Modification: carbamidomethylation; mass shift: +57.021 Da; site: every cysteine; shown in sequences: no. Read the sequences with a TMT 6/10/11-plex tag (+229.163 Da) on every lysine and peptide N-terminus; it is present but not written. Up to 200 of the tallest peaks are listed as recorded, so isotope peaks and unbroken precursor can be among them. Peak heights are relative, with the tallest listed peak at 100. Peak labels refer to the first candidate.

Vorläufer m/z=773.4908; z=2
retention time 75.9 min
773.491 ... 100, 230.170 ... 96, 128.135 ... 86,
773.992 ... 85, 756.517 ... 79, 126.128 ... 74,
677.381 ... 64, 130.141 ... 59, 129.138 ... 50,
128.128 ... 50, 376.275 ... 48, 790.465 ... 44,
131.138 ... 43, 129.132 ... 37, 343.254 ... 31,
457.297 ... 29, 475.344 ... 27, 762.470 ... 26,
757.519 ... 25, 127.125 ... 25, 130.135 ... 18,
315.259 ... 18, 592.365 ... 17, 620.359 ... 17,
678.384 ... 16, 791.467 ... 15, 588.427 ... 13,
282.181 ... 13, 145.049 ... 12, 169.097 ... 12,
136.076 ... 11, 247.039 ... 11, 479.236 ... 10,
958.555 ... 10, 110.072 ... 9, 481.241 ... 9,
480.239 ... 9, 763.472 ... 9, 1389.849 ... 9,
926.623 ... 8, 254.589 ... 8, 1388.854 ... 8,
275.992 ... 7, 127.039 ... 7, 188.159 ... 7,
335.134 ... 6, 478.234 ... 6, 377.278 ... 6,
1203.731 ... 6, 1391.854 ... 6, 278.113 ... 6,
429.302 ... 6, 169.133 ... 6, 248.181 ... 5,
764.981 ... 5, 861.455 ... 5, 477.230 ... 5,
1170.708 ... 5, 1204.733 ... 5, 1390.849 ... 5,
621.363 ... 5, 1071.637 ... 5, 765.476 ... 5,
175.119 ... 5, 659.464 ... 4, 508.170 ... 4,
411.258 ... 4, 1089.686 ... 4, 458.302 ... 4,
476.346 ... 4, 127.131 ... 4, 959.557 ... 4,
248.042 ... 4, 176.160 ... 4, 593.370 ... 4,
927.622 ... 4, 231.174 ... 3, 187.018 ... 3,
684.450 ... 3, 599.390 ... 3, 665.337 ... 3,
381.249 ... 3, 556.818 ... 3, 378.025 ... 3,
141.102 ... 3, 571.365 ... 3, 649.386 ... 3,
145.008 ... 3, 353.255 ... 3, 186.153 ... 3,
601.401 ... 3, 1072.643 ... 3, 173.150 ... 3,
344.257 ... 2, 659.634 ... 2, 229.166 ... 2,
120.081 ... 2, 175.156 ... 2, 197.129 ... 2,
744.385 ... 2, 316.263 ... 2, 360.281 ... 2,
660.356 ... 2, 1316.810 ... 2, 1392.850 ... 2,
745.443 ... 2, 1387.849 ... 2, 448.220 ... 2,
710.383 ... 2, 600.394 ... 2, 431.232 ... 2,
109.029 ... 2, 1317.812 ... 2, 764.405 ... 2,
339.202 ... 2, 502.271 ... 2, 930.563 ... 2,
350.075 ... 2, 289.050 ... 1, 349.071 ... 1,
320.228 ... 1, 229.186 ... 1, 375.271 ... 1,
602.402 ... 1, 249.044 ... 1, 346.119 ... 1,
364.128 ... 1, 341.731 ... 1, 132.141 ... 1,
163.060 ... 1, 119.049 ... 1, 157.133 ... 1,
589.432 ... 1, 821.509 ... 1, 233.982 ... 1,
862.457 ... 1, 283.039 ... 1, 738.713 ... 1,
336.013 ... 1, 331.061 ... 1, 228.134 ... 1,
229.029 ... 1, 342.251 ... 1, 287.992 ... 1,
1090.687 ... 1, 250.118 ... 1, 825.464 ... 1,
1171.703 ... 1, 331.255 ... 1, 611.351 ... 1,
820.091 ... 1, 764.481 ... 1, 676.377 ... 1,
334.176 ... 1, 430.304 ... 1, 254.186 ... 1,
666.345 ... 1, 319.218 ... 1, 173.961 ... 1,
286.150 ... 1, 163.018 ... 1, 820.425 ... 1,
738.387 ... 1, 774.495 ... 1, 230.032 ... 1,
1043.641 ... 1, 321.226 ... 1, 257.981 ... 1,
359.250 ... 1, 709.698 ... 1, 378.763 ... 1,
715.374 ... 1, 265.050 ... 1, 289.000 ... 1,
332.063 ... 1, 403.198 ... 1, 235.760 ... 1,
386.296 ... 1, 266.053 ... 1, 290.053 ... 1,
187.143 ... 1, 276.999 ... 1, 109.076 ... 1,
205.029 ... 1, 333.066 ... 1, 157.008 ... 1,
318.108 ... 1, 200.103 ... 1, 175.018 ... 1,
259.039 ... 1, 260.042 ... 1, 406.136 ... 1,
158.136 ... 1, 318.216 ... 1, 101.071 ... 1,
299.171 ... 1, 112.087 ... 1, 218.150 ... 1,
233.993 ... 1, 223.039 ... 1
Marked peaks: 376.275 y1 +K | 475.344 y2 +V | 588.427 y3 +I | 659.464 y4 +A | 756.517 y5 +P | 378.763 y5(2+) | 926.623 y7 +GI | 1089.686 y8 +Y | 1203.731 y9 +N | 343.254 b1 +L | 457.297 b2 +N | 620.359 b3 +Y | 677.381 b4 +G | 790.465 b5 +I | 958.555 b7 +PA | 1071.637 b8 +I | 1170.708 b9 +V | 359.250 y1-NH3 | 660.356 b4-NH3 | 315.259 a1 | 429.302 a2 | 592.365 a3 | 649.386 a4 | 762.470 a5 | 930.563 a7 | 1043.641 a8 | 764.981 p-NH3(2+) | 773.491 p(2+) | 141.102 PA-CO internal | 169.097 PA internal | 250.118 NY-CO internal | 278.113 NY internal | 282.181 IPA internal | 334.176 YGI internal | 335.134 NYG internal | 339.202 GIPA internal | 381.249 PAIV internal | 448.220 NYGI internal | 136.076 imm. Y | 230.170 cleaved tag | 126.128 tag reporter | 127.125 tag reporter | 127.131 tag reporter | 128.128 tag reporter | 128.135 tag reporter | 129.132 tag reporter | 129.138 tag reporter | 130.135 tag reporter | 130.141 tag reporter | 131.138 tag reporter | 132.141 tag reporter isotope | 231.174 cleaved tag isotope | 316.263 a1 isotope | 344.257 b1 isotope | 377.278 y1 isotope | 430.304 a2 isotope | 458.302 b2 isotope | 476.346 y2 isotope | 589.432 y3 isotope | 593.370 a3 isotope | 621.363 b3 isotope | 678.384 b4 isotope | 757.519 y5 isotope | 763.472 a5 isotope | 764.481 a5 2nd isotope | 765.476 p-NH3(2+) isotope | 773.992 p(2+) isotope | 774.495 p(2+) 2nd isotope | 791.467 b5 isotope | 927.622 y7 isotope | 959.557 b7 isotope | 1072.643 b8 isotope | 1090.687 y8 isotope | 1171.703 b9 isotope | 1204.733 y9 isotope
Proposed sequence: LNYGIPAIVK
Conf.: near certain, 99%
Runners-up: n/a
Chemical formula: C68[13C]8H126N14[15N]2O17
Error: -1.6 ppm
Explained intensity: 82%
Bond coverage: 9 of 9
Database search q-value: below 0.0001
Source protein: Junction plakoglobin (Jup, Q02257)
Location: 478-487
Observed mass: 1544.967 Da

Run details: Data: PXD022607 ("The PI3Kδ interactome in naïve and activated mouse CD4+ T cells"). Material from Mus musculus was analysed. Recorded for this sample: material: CD4+ T cell blasts; extract: streptavidin affinity purification; mixed: p110δ-AviTag vs control pull-down, unstimulated vs TCR-stimulated. Enzymatic digestion was performed using trypsin. Instrument: Q Exactive Plus; fragmentation: HCD.